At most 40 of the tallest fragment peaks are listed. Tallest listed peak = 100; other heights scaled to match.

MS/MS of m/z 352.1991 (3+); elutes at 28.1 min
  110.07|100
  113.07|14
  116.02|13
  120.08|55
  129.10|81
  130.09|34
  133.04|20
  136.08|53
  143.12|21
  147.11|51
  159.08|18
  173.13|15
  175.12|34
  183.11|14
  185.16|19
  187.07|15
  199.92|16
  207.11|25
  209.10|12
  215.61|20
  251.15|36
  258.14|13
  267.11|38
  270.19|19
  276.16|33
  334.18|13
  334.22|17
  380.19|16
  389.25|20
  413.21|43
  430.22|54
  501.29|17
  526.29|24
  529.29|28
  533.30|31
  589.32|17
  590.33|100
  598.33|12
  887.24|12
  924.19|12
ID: RLC[+57.0215]VLHEK - 0.99
Mods: carbamidomethylation on C3 | Calculated mass: 1053.5753 Da | Explained intensity: 49% | Bonds covered: 6 of 7 | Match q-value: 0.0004 | Protein match: Albumin (ALB, P02769) | Location: 482-489 | Protein's organism: Bos taurus | Neutral mass: 1053.575 Da | Cleavage: one end was not made by the enzyme
Annotated peaks:
  110.07|100 "imm H"
  113.07|14 "?"
  116.02|13 "?"
  120.08|55 "?"
  129.10|81 "y1-H2O"
  130.09|34 "y1-NH3"
  133.04|20 "imm C(cam)"
  136.08|53 "?"
  143.12|21 "?"
  147.11|51 "y1"
  159.08|18 "?"
  173.13|15 "?"
  175.12|34 "?"
  183.11|14 "?"
  185.16|19 "?"
  187.07|15 "?"
  199.92|16 "?"
  207.11|25 "y3^2+"
  209.10|12 "?"
  215.61|20 "b3^2+"
  251.15|36 "?"
  258.14|13 "y2-H2O"
  267.11|38 "?"
  270.19|19 "b2"
  276.16|33 "y2"
  334.18|13 "?"
  334.22|17 "?"
  380.19|16 "internal LHE"
  389.25|20 "?"
  413.21|43 "y3"
  430.22|54 "b3"
  501.29|17 "a4"
  526.29|24 "y4"
  529.29|28 "b4"
  533.30|31 "?"
  589.32|17 "?"
  590.33|100 "?"
  598.33|12 "?"
  887.24|12 "?"
  924.19|12 "?"

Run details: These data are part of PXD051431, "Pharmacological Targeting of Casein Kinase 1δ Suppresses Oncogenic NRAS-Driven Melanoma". Species of origin: Homo sapiens. Conditions of this sample: material: cells; treatment: bait: FLAG-S-USP46; extract: tandem affinity purification (anti-FLAG then S-protein). The proteins underwent trypsin digestion. MS instrument: Q Exactive | fragmentation: HCD.